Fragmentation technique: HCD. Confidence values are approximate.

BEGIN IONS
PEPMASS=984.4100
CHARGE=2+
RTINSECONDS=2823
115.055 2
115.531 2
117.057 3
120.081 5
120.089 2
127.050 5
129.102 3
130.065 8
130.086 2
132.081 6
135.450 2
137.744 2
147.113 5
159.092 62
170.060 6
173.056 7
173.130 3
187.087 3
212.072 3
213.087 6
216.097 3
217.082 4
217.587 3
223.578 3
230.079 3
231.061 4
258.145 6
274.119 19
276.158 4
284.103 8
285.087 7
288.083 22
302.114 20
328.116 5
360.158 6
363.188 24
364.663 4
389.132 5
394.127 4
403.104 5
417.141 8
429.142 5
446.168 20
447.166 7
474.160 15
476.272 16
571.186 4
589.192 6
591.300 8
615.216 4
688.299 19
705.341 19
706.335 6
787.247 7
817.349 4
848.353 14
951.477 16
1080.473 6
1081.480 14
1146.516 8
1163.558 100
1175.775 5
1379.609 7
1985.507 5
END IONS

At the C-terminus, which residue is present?
K = lysine.

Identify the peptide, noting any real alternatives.
GDDWDTDPDFVNDISEK
Confidence: secure, 99%
Alternative assignments: none close

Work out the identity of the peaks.
immonium F at 120.08 | y1-H2O at 129.10 | y1-NH3 at 130.09 | y1 at 147.11 | immonium W at 159.09 | b2 at 173.06 | internal DP at 213.09 | internal DT at 217.08 | internal ND at 230.08 | internal DD at 231.06 | y2-H2O at 258.15 | internal DW-CO at 274.12 | y2 at 276.16 | b3 at 288.08 | internal DW at 302.11 | internal DPD at 328.12 | internal PDF at 360.16 | y3 at 363.19 | internal DDW at 417.14 | a4 at 446.17 | b4 at 474.16 | y4 at 476.27 | b5 at 589.19 | y5 at 591.30 | internal PDFVND at 688.30 | y6 at 705.34 | b7-H2O at 787.25 | y8 at 951.48 | y10 at 1163.56

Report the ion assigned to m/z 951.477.
m/z 951.477 is labelled y8, which refers to the last 8 residues (FVNDISEK), charge 1+.

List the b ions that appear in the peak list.
b2, b3, b4 and b5.

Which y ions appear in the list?
y1, y2, y3, y4, y5, y6, y8 and y10.